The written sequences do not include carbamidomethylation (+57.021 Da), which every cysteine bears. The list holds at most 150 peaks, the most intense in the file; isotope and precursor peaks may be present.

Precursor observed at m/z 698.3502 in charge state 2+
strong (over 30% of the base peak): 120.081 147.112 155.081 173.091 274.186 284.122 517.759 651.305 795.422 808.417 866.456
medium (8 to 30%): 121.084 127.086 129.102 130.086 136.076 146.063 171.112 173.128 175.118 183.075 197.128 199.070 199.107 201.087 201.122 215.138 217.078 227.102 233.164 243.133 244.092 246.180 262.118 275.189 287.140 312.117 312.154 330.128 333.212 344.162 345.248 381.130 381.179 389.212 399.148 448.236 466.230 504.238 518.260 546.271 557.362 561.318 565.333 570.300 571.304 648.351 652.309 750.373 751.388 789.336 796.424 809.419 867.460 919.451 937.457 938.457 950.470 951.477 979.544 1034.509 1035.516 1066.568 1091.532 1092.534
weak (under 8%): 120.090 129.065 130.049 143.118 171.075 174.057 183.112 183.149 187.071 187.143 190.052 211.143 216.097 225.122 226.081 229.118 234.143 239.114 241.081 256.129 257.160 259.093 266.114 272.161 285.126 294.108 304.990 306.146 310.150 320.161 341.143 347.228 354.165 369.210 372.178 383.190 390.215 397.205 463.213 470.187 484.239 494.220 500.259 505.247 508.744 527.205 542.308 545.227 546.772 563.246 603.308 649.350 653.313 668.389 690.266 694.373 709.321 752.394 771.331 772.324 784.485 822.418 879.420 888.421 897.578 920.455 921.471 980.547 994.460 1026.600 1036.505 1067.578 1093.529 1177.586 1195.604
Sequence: EAESLAFSLDSVK - 0.99
PTMs: none
Formula: C61H98N14O23
Calculated monoisotopic mass: 1394.6929 Da
Error: -5.1 ppm
Intensity explained: 31%
Backbone bonds with an ion: 11 of 12
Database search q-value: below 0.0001
Species: Mus musculus
Measured neutral mass: 1394.686 Da
Stretches of unproven order: E1-A2
Annotation: y1 = 147.11, y2 = 246.18, y3 = 333.21, y4 = 448.24, y5 = 561.32, y6 = 648.35, y7 = 795.42, y8 = 866.46, y9 = 979.54, y10 = 1066.57, y11 = 1195.60, b2 = 201.09, b3 = 330.13, y1-18 = 129.10, y1-17 = 130.09, y7-18^2 = 389.21, y11-18 = 1177.59, b2-18 = 183.08, b3-18 = 312.12, b4-18 = 399.15, a2 = 173.09, int(SLA) = 272.16, int(AFS) = 306.15, int(FSLD) = 463.21, F immonium = 120.08, F immonium+i = 121.08, y6+i = 649.35, y7+i = 796.42, y8+i = 867.46, y9+i = 980.55, y10+i = 1067.58

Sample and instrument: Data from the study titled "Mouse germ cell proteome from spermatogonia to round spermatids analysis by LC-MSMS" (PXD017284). Species sampled: Mus musculus. Protein cleavage by trypsin. Recorded with HCD fragmentation (instrument: Q Exactive HF).